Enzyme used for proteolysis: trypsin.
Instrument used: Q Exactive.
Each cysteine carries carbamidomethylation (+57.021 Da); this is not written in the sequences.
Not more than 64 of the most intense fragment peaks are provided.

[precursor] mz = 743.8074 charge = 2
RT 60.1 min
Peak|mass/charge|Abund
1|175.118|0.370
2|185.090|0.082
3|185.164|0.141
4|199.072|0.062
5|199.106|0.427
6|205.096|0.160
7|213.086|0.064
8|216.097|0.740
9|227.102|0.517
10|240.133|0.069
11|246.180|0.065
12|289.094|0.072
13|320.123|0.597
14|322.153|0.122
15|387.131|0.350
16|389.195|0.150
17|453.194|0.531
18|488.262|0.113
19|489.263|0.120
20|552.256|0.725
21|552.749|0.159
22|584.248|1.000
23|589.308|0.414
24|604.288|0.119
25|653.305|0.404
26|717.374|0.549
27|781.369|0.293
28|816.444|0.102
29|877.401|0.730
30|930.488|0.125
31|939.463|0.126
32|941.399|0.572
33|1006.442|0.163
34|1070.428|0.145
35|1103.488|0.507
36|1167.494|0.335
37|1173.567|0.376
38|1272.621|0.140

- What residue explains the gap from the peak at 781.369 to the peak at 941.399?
  The gap is 160.030, which matches cysteine (C) with carbamidomethylation, residue mass 160.031.

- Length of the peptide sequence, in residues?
  12 residues long.

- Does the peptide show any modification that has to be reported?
  Yes, modified as follows: oxidation on M11.

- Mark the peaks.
  175.118: y1+ +R; 322.153: y2+ +M(ox); 453.194: y3+ +M; 552.256: y4+ +V; 653.305: y5+ +T; 781.369: y6+ +Q; 941.399: y7+ +C; 1070.428: y8+ +E; 1167.494: y9+ +P; 584.248: y9++; 205.096: b2+ +FG; 320.123: b3+ +D; 389.195: y3-CH4SO+; 488.262: y4-CH4SO+; 589.308: y5-CH4SO+; 877.401: y7-CH4SO+; 1006.442: y8-CH4SO+; 1103.488: y9-CH4SO+; 185.090: int(DP-CO); 199.106: int(PE-CO); 213.086: int(DP); 227.102: int(PE); 289.094: int(CQ); 387.131: int(PEC)

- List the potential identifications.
  FGDPECQTVMM(ox)R, 0.90; or FGDPECQTVM(ox)MR, 0.05
The fragments leave the site open.